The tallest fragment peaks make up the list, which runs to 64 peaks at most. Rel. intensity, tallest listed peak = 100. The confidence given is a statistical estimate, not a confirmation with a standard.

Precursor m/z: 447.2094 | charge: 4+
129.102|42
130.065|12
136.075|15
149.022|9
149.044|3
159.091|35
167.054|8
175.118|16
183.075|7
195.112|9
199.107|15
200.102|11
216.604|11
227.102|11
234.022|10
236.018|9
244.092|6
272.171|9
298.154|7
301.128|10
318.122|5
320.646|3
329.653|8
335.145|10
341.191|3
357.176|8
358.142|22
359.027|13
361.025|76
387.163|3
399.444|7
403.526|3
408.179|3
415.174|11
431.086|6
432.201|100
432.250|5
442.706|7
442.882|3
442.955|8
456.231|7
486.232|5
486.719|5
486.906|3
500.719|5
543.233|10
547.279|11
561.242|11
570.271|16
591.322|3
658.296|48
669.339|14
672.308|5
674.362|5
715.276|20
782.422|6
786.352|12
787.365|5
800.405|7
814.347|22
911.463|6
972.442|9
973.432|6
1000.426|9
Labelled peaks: 175.118 (y1); 335.145 (y2); 432.201 (y3); 216.604 (y3^2); 561.242 (y4); 658.296 (y5); 329.653 (y5^2); 399.444 (y12^4); 715.276 (b5); 358.142 (b5^2); 814.347 (b6); 1000.426 (b7); 500.719 (b7^2); 318.122 (y2-NH3); 415.174 (y3-NH3); 543.233 (y4-H2O); 320.646 (y5-H2O^2); 301.128 (a2); 786.352 (a6); 442.706 (precursor-H2O^4); 442.955 (precursor-NH3^4); 199.107 (int(PE-CO)); 227.102 (int(PE)); 387.163 (int(DRD)); 486.232 (int(DRDV)); 136.075 (imm. Y); 159.091 (imm. W)
Ranked matches:
  [Formyl]-YHDRDVWKPEPC[Carbamidomethyl]R	likely

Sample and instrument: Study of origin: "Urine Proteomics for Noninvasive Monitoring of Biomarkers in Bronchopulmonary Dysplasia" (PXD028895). This one is from Homo sapiens. Experimental condition: material: urine; time: within 72 hours of birth; extract: MStern Blotting tryptic digest. enzyme=trypsin. Data were collected with HCD fragmentation on Q Exactive.